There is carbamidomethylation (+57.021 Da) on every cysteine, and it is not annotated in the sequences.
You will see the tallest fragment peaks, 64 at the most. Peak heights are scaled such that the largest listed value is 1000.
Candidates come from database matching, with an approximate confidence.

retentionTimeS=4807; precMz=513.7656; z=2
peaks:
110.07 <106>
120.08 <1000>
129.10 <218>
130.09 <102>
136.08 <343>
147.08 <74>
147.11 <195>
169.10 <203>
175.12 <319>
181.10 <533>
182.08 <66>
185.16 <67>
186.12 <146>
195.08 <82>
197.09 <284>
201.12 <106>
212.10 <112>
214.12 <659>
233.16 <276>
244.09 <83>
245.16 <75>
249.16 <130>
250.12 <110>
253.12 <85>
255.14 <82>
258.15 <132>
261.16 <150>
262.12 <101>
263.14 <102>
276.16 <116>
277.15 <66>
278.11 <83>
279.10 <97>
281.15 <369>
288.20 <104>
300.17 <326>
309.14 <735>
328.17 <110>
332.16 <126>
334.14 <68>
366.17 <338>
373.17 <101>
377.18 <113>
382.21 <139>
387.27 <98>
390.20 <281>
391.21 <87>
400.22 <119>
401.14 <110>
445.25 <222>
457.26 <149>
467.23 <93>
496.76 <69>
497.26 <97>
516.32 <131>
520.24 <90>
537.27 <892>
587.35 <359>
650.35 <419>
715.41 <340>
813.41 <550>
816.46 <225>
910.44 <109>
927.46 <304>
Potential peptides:
1. VNYIFNEK - secure, 99%
Modified residues: none
Formula: C48H71N11O14
Calculated monoisotopic mass: 1025.5182 Da
Matched intensity: 52%
Bonds covered: 7 of 7
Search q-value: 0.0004
Source protein: Myomesin-1 (MYOM1, P52179)
Protein's organism: Homo sapiens
Order not fixed by the main ion series: none
Annotation:
- 147.11: y1
- 276.16: y2
- 390.20: y3
- 537.27: y4
- 650.35: y5
- 813.41: y6
- 927.46: y7
- 214.12: b2
- 377.18: b3
- 129.10: y1-H2O
- 130.09: y1-NH3
- 258.15: y2-H2O
- 373.17: y3-NH3
- 520.24: y4-NH3
- 910.44: y7-NH3
- 197.09: b2-NH3
- 186.12: a2
- 233.16: internal-IF-CO
- 244.09: internal-NE
- 249.16: internal-YI-CO
- 250.12: internal-NY-CO
- 261.16: internal-IF
- 262.12: internal-FN
- 277.15: internal-YI
- 278.11: internal-NY
- 120.08: imm. F
- 136.08: imm. Y

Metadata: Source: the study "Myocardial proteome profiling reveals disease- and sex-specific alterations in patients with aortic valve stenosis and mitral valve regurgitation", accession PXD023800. Origin (species): Homo sapiens. Sample details: run type: pooled QC; method: Q Exactive HF-X, label-free data-dependent acquisition, unfractionated. Proteins were proteolysed with trypsin. Fragmentation type: HCD.